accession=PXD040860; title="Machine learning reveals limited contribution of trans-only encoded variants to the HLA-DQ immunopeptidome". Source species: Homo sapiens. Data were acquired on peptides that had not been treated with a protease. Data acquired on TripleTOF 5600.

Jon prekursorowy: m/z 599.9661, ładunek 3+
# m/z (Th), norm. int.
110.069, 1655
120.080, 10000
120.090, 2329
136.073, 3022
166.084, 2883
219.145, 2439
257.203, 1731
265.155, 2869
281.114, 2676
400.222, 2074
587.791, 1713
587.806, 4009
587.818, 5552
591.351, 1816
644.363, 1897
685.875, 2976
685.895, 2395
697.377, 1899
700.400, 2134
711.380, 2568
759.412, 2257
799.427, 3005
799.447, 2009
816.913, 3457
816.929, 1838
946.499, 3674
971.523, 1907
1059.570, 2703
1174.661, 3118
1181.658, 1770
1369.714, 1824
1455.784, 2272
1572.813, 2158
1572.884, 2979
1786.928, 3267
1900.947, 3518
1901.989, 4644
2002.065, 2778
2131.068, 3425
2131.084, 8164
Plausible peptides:
  RIPHSHAFIDLTEDF: 99%
Mods: none | Chemical formula: C82H120N22O24 | Mass error: -4.5 ppm | Intensity explained: 40% | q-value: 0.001 | From protein: T-cell immunomodulatory protein (ITFG1, Q8TB96) | Taxon: Homo sapiens | Precursor neutral mass: 1796.876 Da
Ions assigned:
mz,ion
166.084,y1
281.114,y2
591.351,b5
799.427,b7
400.222,b7++
946.499,b8
1059.570,b9
587.806,b10++
644.363,b11++
759.412,b13++
816.913,b14++
711.380,b6-NH3
685.875,b12-H2O++
110.069,H immonium
120.080,F immonium